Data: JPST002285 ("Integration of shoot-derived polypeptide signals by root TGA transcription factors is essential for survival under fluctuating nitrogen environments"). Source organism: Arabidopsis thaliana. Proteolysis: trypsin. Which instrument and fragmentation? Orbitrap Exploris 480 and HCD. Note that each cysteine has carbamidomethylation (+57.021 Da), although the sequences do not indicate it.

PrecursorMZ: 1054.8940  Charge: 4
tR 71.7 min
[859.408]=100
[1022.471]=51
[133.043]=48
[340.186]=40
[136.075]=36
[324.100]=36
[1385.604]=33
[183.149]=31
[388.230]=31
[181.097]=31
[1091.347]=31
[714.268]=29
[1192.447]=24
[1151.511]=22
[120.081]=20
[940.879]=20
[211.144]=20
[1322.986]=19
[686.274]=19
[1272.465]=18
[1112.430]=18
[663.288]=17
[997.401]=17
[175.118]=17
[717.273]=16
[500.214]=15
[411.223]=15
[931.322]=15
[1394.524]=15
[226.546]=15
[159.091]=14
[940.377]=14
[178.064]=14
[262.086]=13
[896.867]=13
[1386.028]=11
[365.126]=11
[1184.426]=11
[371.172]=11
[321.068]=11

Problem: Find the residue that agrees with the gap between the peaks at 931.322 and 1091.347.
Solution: The spacing of 160.025 matches cysteine (C) with carbamidomethylation, whose residue mass is 160.031.

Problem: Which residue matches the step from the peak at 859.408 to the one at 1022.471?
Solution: Subtraction gives 163.063, which matches the residue mass of tyrosine (Y) (163.063).

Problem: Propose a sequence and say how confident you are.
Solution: YCFGWGCCPLEAATCCDDNSSCCPHEYPVCDVNR [0.99]

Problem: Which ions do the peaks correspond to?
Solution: y1 175.118; y3 388.230; y5 663.288; y7 859.408; y8 1022.471; y9 1151.511; y11 1385.604; y14^2 896.867; y15^2 940.377; y16^2 997.401; y18^2 1112.430; y19^2 1192.447; y20^2 1272.465; y21^2 1322.986; b2 324.100; b5 714.268; b7 931.322; b8 1091.347; a5 686.274; PL-28 internal 183.149; PL internal 211.144; TC internal 262.086; CC internal 321.068; PLE internal 340.186; CFG internal 365.126; CPL internal 371.172; PLEA internal 411.223; CPLE internal 500.214; immonium F 120.081; immonium C(cam) 133.043; immonium Y 136.075; immonium W 159.091; y15^2+i 940.879

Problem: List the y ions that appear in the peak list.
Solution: y1, y3, y5, y7, y8, y9, y11, y14, y15, y16, y18, y19, y20 and y21.